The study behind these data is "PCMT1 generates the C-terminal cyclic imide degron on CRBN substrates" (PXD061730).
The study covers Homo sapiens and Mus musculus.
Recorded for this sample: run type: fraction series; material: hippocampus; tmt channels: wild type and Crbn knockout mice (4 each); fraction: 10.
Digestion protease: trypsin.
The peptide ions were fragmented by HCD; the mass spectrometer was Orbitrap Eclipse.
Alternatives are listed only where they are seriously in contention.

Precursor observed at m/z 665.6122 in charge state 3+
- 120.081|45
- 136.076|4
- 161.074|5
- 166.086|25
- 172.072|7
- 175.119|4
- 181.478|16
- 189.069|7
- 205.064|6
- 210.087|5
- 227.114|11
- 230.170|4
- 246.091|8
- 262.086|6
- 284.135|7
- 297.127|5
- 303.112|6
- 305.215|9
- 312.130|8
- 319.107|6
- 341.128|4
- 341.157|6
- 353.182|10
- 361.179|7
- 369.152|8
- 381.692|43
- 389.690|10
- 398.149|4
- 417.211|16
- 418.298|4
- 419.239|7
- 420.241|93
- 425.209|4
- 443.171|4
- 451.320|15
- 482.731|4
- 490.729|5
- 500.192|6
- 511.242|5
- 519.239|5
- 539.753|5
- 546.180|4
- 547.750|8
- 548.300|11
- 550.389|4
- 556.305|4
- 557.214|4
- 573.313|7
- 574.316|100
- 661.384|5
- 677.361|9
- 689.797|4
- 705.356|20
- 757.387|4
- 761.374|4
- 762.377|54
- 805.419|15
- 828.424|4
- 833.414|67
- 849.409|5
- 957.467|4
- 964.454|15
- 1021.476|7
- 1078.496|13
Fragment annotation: y1 +F 166.086, y2 +M 297.127, b1 +(tmtpro)-D 420.241, b3 +PG 574.316, b4 +M 705.356, b5 +G 762.377, b6 +A 833.414, b7 +M 964.454, b8 +G 1021.476, b9 +G 1078.496, b3-H2O 556.305, a4 677.361, a6 805.419, internal-GM-CO 161.074, internal-GGG 172.072, internal-GM 189.069, internal-GM(ox) 205.064, internal-GMG 246.091, internal-GGM(ox) 262.086, internal-GGMG 303.112, internal-GGGM(ox) 319.107, imm. F 120.081, cleaved tag 305.215
Proposed peptide: (tmtpro)-DPGMGAMGGMGGGM(ox)GGGMF
Confidence: 50%
Other contenders: (tmtpro)-DPGMGAMGGM(ox)GGGMGGGMF, probability 45%
Too few site-determining ions to place the modification firmly.
Measured neutral mass: 1993.815 Da